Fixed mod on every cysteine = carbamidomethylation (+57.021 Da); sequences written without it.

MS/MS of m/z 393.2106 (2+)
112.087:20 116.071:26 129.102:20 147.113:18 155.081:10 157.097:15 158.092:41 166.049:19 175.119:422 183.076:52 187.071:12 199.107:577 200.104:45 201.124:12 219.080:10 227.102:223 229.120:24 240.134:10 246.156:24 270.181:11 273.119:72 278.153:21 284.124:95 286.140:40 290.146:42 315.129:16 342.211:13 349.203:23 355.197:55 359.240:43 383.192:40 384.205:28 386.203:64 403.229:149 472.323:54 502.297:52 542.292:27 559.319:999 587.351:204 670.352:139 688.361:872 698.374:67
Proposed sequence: IGDPLDR (0.60); or something unlisted (0.40)
Observed mass: 784.407 Da
Identified fragments:
175.119	y1 +R
290.146	y2 +D
403.229	y3 +L
286.140	b3 +IGD
383.192	b4 +P
158.092	y1-NH3
273.119	y2-NH3
386.203	y3-NH3
355.197	a4
384.205	precursor-H2O²⁺
112.087	imm. R-NH3

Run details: The sample was prepared from Mus musculus. Sample conditions: genotype: wild type; material: skeletal muscle; extract: integral membrane fraction (carbonate-extracted); time: adult. The protease here was trypsin.